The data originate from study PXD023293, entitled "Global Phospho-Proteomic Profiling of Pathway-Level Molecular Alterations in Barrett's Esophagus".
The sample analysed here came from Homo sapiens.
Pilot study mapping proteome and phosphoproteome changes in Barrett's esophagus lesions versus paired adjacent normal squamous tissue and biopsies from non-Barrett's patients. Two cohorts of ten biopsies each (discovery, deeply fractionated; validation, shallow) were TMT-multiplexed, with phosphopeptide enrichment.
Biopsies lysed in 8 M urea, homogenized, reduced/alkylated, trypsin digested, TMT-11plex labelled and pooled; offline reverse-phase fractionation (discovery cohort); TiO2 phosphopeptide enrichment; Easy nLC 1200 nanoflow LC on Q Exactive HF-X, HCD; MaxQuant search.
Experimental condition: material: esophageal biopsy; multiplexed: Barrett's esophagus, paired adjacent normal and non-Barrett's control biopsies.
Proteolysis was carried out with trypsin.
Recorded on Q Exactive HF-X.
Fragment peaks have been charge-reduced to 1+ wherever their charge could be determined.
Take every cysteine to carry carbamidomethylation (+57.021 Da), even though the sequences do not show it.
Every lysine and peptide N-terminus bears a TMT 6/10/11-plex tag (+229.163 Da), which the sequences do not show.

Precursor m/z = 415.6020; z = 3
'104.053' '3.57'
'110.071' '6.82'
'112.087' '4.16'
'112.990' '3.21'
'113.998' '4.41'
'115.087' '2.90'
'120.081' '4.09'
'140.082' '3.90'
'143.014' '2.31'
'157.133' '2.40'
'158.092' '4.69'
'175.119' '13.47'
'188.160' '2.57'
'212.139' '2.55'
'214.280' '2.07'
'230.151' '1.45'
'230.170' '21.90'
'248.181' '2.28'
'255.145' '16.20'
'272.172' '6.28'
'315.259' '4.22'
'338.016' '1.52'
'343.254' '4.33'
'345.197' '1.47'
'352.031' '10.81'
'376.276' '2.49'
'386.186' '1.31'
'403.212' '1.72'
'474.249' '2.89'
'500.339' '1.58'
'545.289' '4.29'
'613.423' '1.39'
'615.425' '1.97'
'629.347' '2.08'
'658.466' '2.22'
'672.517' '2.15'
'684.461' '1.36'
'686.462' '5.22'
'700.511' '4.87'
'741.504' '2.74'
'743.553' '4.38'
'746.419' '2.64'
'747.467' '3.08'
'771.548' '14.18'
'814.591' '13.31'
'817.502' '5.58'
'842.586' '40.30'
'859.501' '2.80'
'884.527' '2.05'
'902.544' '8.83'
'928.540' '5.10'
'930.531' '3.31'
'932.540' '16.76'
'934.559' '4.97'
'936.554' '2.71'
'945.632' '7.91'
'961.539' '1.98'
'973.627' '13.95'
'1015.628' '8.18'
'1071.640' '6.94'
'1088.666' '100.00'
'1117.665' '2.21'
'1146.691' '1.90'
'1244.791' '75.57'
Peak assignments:
* 104.05 = imm(M)
* 112.09 = imm(R-NH3)
* 158.09 = y1-NH3
* 175.12 = y1
* 230.17 = cleaved tag
* 255.15 = y2-NH3
* 272.17 = y2
* 315.26 = a1
* 343.25 = b1
* 386.19 = y3-NH3
* 403.21 = y3
* 474.25 = y4
* 500.34 = internal KAA
* 545.29 = y5
* 672.52 = a2
* 700.51 = b2
* 743.55 = a3
* 771.55 = b3
* 814.59 = a4
* 842.59 = b4
* 902.54 = y6
* 945.63 = a5
* 973.63 = b5
* 1244.79 = precursor
Possible sequences:
1. IKAAMPR - 99%
Modified residues: only the fixed ones; Formula: C50[13C]8H103N13[15N]2O12S; Calculated mass: 1243.7840 Da; Precursor error: +0.1 ppm; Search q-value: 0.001; Protein: Fumarate hydratase, mitochondrial (FH, P07954); Position in protein: 262-268; Protein's organism: Homo sapiens; Neutral mass: 1243.784 Da; Order taken from the database: none